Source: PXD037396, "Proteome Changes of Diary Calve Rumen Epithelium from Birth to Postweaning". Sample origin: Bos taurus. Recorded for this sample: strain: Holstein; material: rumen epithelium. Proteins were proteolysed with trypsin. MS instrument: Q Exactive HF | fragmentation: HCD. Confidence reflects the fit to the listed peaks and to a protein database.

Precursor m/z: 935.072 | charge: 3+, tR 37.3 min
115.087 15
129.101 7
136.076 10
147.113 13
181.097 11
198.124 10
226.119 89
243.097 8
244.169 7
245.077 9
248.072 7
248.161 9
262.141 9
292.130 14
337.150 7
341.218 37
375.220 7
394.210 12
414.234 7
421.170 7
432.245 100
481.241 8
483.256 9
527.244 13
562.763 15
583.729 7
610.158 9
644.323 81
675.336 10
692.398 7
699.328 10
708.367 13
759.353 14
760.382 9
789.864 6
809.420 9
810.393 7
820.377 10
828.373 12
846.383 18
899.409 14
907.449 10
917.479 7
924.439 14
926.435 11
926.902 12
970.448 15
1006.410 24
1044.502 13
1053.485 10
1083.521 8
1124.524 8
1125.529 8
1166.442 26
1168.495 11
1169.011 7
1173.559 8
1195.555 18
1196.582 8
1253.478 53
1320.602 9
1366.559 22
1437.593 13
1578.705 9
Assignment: [Acetyl]-AEPQPASGGLTDEAALSC[Carbamidomethyl]C[Carbamidomethyl]SDPDPSTK, 99%
Chemical formula: C113H179N31O48S2 | Theoretical neutral mass: 2802.1960 Da | Matched intensity: 57% | Bond coverage: 13 of 26 | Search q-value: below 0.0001 | Source protein: Lactoylglutathione lyase (GLO1, A4FUZ1) | Observed mass: 2802.194 Da
Explained peaks: 147.113 -> y1; 248.161 -> y2; 432.245 -> y4; 644.323 -> y6; 759.353 -> y7; 846.383 -> y8; 1006.410 -> y9; 1166.442 -> y10; 583.729 -> y10 2+; 1253.478 -> y11; 1366.559 -> y12; 1437.593 -> y13; 1168.495 -> y23 2+; 243.097 -> b2; 129.101 -> y1-H2O; 414.234 -> y4-H2O; 828.373 -> y8-H2O; 198.124 -> internal-PQ-CO; 226.119 -> internal-PQ; 245.077 -> internal-DE; 248.072 -> internal-SC[Carbamidomethyl]; 394.210 -> internal-PQPA; 481.241 -> internal-PQPAS; 483.256 -> internal-PASGGL